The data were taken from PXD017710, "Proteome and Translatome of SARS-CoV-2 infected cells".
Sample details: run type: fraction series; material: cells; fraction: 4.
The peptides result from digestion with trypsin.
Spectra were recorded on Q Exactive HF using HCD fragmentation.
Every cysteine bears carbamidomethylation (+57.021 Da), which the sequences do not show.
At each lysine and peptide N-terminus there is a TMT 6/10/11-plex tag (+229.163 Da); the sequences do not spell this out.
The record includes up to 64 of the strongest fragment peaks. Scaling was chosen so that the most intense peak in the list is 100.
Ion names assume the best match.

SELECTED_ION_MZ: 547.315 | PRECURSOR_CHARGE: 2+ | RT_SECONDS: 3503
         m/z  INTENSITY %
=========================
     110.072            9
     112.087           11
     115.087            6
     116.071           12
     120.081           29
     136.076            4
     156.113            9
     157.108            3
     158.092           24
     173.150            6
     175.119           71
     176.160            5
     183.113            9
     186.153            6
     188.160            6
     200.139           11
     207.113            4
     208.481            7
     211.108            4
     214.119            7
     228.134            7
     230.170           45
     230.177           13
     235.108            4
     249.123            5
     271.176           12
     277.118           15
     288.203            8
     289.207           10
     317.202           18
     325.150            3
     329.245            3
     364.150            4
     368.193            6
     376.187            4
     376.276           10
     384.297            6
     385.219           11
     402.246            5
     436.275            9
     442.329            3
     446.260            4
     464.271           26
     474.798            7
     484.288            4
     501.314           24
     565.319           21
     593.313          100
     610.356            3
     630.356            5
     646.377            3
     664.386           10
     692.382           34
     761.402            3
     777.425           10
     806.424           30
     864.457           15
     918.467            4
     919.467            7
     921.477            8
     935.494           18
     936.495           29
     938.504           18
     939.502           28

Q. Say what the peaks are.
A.
175.119	y1
288.203	y2
402.246	y3
501.314	y4
630.356	y5
777.425	y6
317.202	b1
464.271	b2
593.313	b3
692.382	b4
806.424	b5
157.108	y1-18
158.092	y1-17
271.176	y2-17
385.219	y3-17
484.288	y4-17
446.260	b2-18
289.207	a1
436.275	a2
565.319	a3
664.386	a4
200.139	internal NL-28
214.119	internal VN
228.134	internal NL
249.123	internal FE-28
277.118	internal FE
376.187	internal FEV
112.087	R-17 immonium
120.081	F immonium
230.170	intact tag

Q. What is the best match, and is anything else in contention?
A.
* SFEVNLR	high

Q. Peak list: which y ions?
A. y1, y2, y3, y4, y5 and y6.

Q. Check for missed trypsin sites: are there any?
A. Zero.

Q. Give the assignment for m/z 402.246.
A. The peak at m/z 402.246 is assigned to y3, which represents the last 3 residues (NLR), charge 1+.